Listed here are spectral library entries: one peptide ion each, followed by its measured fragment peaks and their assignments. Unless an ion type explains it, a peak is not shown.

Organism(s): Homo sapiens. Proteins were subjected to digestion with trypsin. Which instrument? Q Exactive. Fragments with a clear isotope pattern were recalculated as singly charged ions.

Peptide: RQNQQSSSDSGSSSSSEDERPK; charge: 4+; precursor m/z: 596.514
[
[101.071,23%] imm. Q
[102.055,6%] imm. E
[112.087,10%] imm. R-NH3
[129.103,6%] y1-H2O
[145.061,5%] internal-SG
[147.076,12%] internal-SS-CO
[157.061,23%] internal-SS-H2O
[175.072,22%] internal-SS
[200.109,6%] b3++
[203.066,13%] internal-SD
[243.110,5%] internal-QN
[244.166,15%] y2
[272.088,10%] internal-SSD-H2O
[285.168,25%] b2
[290.097,7%] internal-SSD
[362.677,8%] b6-H2O++
[382.184,8%] b3-NH3
[399.210,51%] b3
[400.266,14%] y3
[499.274,18%] a4
[510.242,31%] b4-NH3
[527.269,100%] b4
[529.310,44%] y4
[627.331,9%] a5
[638.301,19%] b5-NH3
[644.336,20%] y5
[655.328,48%] b5
[725.337,12%] b6-NH3
[742.359,22%] b6
[773.375,12%] y6
[860.412,33%] y7
[947.444,36%] y8
[1034.477,38%] y9
[1121.505,20%] y10
[1208.537,9%] y11
[1265.560,28%] y12
[1334.576,7%] y13-H2O
[1352.594,38%] y13
[1467.618,23%] y14
[1536.635,7%] y15-H2O
[1554.653,21%] y15
[1641.683,22%] y16
[1728.718,18%] y17
]
Estimated confidence: 0.99